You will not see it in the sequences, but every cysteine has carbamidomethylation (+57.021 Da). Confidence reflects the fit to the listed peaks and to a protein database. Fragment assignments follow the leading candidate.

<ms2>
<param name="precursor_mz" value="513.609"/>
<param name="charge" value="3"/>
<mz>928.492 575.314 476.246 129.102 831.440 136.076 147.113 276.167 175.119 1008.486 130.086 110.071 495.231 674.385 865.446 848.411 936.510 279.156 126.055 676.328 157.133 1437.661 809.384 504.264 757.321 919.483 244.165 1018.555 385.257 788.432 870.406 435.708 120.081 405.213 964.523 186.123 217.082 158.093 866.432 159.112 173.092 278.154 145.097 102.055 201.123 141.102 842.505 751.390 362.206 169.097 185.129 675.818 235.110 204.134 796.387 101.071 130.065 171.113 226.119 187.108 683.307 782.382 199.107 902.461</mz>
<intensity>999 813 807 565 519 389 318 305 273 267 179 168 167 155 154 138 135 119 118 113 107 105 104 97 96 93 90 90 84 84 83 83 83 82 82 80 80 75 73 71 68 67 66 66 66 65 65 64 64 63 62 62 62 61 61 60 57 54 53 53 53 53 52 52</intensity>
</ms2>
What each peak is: y1 = 175.119; y2 = 276.167; y3 = 405.213; y4 = 476.246; y5 = 575.314; y6 = 674.385; y7 = 788.432; b2^2+ = 129.102; b6 = 751.390; b7 = 865.446; b8 = 964.523; y1-17 = 158.093; y5-18^2+ = 279.156; b3-17^2+ = 171.113; b7-17 = 848.411; a8 = 936.510; immonium E = 102.055; immonium Y = 136.076
Proposed sequence: KKTETYNVVAETR (confidence 99%)
Monoisotopic mass: 1537.8100 Da; Intensity explained: 44%; Backbone bonds with an ion: 8 of 12; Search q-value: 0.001; Neutral mass: 1537.805 Da

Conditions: Cleavage enzyme: trypsin. Note that fragments of known charge are reported as if singly charged.